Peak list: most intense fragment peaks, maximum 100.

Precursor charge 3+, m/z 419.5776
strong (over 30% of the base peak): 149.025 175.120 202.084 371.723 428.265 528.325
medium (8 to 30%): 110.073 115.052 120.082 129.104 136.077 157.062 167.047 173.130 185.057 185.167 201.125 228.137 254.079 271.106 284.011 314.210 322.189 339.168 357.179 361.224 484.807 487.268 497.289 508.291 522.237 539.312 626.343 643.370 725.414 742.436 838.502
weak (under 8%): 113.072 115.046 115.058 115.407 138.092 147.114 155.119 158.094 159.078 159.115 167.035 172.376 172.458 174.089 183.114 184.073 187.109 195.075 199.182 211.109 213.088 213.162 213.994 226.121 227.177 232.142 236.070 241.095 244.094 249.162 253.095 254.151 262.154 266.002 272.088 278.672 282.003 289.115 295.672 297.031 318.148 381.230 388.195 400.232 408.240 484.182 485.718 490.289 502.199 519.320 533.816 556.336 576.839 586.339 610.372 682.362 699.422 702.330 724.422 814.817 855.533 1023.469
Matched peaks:
y1: 175.120
y4: 556.336
y4^2+: 278.672
y5: 643.370
y5^2+: 322.189
y6: 742.436
y6^2+: 371.723
y7^2+: 428.265
y8^2+: 484.807
y9^2+: 528.325
b2: 202.084
b3: 289.115
y1-NH3: 158.094
y4-NH3: 539.312
y5-NH3: 626.343
y6-H2O: 724.422
y6-NH3: 725.414
y7-NH3: 838.502
y9-H2O^2+: 519.320
b2-H2O: 184.073
b2-NH3: 185.057
b3-H2O: 271.106
b3-NH3: 272.088
a2: 174.089
int. VS-CO: 159.115
int. SI-CO: 173.130
int. SI-H2O: 183.114
int. IV-CO: 185.167
int. VS: 187.109
int. II-CO: 199.182
int. SI: 201.125
int. IV: 213.162
int. II: 227.177
int. SII: 314.210
Assignment: SNSIIVSPRQR (confidence 99%)
Elemental formula: C52H93N19O17
Theoretical neutral mass: 1255.6997 Da
Precursor mass error: +9.0 ppm
Source protein: DNA excision repair protein ERCC-1 (ERCC1, P07992)
Position in protein: 98-108
Measured neutral mass: 1255.711 Da

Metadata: Sample: Homo sapiens. The proteins had been digested by trypsin. Dissociation method: HCD.